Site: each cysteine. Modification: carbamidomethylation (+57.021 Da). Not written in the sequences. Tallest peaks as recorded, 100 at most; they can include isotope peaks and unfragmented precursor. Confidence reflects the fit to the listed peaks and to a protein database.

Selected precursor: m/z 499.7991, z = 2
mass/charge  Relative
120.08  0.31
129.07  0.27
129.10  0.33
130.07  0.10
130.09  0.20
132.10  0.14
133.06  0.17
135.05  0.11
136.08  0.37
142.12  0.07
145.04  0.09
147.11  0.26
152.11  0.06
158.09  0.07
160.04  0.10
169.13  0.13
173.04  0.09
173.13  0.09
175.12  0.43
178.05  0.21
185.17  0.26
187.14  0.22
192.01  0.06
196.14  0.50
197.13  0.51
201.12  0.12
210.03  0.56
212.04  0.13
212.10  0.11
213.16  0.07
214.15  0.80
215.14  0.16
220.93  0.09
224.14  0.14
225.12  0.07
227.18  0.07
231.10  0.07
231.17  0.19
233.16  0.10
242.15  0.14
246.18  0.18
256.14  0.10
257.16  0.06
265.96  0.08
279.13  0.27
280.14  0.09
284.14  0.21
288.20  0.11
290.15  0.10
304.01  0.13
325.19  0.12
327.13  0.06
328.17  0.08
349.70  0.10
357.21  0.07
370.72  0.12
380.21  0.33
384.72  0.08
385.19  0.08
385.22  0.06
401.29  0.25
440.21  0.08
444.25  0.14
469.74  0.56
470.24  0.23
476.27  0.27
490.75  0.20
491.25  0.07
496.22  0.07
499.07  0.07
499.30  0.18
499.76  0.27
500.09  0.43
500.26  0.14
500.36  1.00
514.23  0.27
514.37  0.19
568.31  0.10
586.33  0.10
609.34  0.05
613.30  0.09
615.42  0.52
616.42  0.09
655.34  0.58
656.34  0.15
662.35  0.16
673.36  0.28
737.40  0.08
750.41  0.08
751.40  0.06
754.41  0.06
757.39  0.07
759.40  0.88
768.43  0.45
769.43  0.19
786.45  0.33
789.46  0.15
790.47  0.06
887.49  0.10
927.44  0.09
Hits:
- LSKDPNIVI (65%)
Peak assignments: {"132.10": "y1", "173.13": "a2", "201.12": "b2", "213.16": "y2-H2O", "231.17": "y2", "328.17": "b6^2", "384.72": "b7^2", "444.25": "b4", "655.34": "b6", "656.34": "b6 M+1", "750.41": "b7-H2O", "751.40": "b7-NH3", "768.43": "b7", "769.43": "b7 M+1"}

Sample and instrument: Derived from Homo sapiens. Sample conditions: material: oocyte (single cell); time: metaphase II; treatment: in vitro maturation. The proteins underwent trypsin digestion. The instrument in this experiment was Q Exactive HF; ions were fragmented by HCD.